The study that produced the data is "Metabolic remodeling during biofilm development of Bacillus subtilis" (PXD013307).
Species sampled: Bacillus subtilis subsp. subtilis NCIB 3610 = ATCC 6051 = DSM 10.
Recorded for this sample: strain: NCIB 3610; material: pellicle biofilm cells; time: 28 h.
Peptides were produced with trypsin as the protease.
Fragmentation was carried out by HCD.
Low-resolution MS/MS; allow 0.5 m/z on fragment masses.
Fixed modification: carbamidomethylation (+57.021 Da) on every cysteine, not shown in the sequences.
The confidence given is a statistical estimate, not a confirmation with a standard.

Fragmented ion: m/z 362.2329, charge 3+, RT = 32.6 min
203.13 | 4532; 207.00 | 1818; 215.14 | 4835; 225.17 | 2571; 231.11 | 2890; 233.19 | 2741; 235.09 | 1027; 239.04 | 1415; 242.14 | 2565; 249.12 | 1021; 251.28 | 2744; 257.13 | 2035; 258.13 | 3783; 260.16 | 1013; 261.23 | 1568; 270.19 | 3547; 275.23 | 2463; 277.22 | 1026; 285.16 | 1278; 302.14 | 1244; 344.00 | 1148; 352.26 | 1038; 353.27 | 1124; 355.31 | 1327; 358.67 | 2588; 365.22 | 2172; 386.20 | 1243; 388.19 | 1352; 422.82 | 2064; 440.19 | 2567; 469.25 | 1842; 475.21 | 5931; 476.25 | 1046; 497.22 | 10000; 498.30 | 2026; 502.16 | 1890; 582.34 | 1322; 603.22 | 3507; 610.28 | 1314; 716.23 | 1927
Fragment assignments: 275.23 = y2 +QK, 388.19 = y3 +L, 475.21 = y4 +S, 270.19 = b2 +RL, 440.19 = b4 +IG, 497.22 = b5 +G, 249.12 = b5++, 610.28 = b6 +L, 257.13 = y2-H2O, 258.13 = y2-NH3, 365.22 = b3-H2O, 242.14 = a2, 355.31 = a3, 476.25 = y4 iso1, 498.30 = b5 iso1
Leading candidate: RLIGGLSLQK
Match confidence: secure, 99%
Modified residues: none
Formula: C48H89N15O13
Precursor mass error: +0.4 ppm
Bonds covered: 6 of 9
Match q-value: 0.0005
From protein: Farnesyl diphosphate synthase (ispA, P54383)
Measured neutral mass: 1083.677 Da
Stretches of unproven order: R1-L2, I3-G4, Q9-K10